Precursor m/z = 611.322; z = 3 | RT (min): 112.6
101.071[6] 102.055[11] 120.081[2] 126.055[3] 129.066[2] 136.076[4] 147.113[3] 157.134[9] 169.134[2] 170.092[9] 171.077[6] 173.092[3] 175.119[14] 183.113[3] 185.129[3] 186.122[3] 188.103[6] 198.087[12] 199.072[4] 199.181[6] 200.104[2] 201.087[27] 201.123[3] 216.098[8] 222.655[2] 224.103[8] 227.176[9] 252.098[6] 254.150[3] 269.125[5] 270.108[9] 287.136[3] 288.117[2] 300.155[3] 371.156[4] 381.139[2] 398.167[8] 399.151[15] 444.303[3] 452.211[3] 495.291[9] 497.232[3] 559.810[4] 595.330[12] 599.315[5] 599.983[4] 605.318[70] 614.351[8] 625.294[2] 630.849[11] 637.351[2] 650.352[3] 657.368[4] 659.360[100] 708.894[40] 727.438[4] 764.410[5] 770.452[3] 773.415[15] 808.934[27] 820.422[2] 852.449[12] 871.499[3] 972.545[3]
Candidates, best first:
  QSAEVGAAETTLTELRR	high
Monoisotopic mass: 1830.9436 Da
Backbone bonds with an ion: 11 of 16
Protein: Keratin, type I cytoskeletal 18 (KRT18, P05783)
Residues: 285-301
Taxon: Homo sapiens
Neutral mass: 1830.944 Da
Stretches of unproven order: T10-E14, L15-R16
Identified fragments: 659.360 (y12²⁺); 605.318 (parent-H2O³⁺); 708.894 (y13²⁺); 201.087 (int(AE)); 808.934 (y15²⁺); 773.415 (y14²⁺); 399.151 (b4-NH3); 175.119 (y1); 198.087 (b2-H2O); 595.330 (y10²⁺); 852.449 (y16²⁺); 102.055 (Imm-E); 630.849 (y11²⁺); 495.291 (y8²⁺); 270.108 (b3-NH3); 216.098 (b2); 398.167 (b4-H2O); 101.071 (a1); 188.103 (a2); 764.410 (y14-H2O²⁺); 269.125 (b3-H2O); 657.368 (y5-NH3); 199.072 (b2-NH3); 559.810 (y9²⁺); 871.499 (y7-NH3); 497.232 (b5-H2O); 173.092 (int(AE-CO)); 300.155 (int(AEV)); 650.352 (y12-H2O²⁺); 770.452 (y6-NH3); 972.545 (y8-NH3); 444.303 (y3); 287.136 (b3); 288.117 (int(SAE)); 625.294 (b7-H2O); 129.066 (int(GA)); 200.104 (int(GAA)); 222.655 (y3²⁺); 820.422 (b16-H2O²⁺)

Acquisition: The biological source of the sample is Homo sapiens. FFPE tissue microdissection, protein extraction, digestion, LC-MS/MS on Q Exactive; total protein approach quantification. Sample conditions: material: colorectal tissue, microdissected cells (FFPE); clinical group: adenoma. Tandem mass spectra were obtained by HCD.